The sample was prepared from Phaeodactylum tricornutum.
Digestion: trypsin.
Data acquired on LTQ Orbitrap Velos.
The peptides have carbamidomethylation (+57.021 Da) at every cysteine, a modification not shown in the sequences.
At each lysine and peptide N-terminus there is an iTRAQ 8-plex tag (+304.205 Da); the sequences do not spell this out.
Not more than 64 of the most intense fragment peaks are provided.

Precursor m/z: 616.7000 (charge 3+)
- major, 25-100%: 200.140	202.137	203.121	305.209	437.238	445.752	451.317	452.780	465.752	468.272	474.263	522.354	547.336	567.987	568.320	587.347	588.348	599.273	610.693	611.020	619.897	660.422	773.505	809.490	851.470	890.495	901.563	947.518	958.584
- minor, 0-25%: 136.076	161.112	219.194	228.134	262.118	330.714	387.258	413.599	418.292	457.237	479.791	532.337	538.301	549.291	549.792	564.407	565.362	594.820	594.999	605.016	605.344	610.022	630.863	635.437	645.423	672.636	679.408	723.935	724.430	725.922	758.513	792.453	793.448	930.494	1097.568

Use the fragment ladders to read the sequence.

The precursor at m/z 616.7000 with charge 3+ has a neutral mass of 1847.078 Da.

The y-ion series, read from the C-terminus, with a start of 19.018 (water plus a proton):
y1 451.317: +432.299 = K(+304.21)
y2 565.362: +114.045 = N
y3 679.408: +114.046 = N
y4 793.448: +114.040 = N
y5 890.495: +97.047 = P
y6 947.518: +57.023 = G
Subtract the last y ion from the whole peptide (MH+): 900.57 = a gap of unknown composition

In the b series, reading runs from the N-terminus and begins at a proton (1.007):
b1 418.292: +417.285 = L/I with the terminal +304.21
b2 547.336: +129.044 = E
b3 660.422: +113.086 = L/I
b4 773.505: +113.083 = L/I
b5 901.563: +128.058 = Q
b6 958.584: +57.021 = G

For the matched peptide, IELLQGPNNNK, the calculated mass is 1847.073 Da. Telling L from I takes more than these masses.

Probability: 99%
Peak identities: cleaved tag = 305.209, b(1) = 418.292, y(5)-NH3^2 = 437.238, y(5)^2 = 445.752, y(1) = 451.317, y(6)-NH3^2 = 465.752, y(6)^2 = 474.263, b(2) = 547.336, y(2) = 565.362, prec-H2O^3 = 610.693, prec-NH3^3 = 611.020, b(3) = 660.422, y(3) = 679.408, b(4) = 773.505, y(4) = 793.448, y(5) = 890.495, b(5) = 901.563, y(6)-NH3 = 930.494, y(6) = 947.518, b(6) = 958.584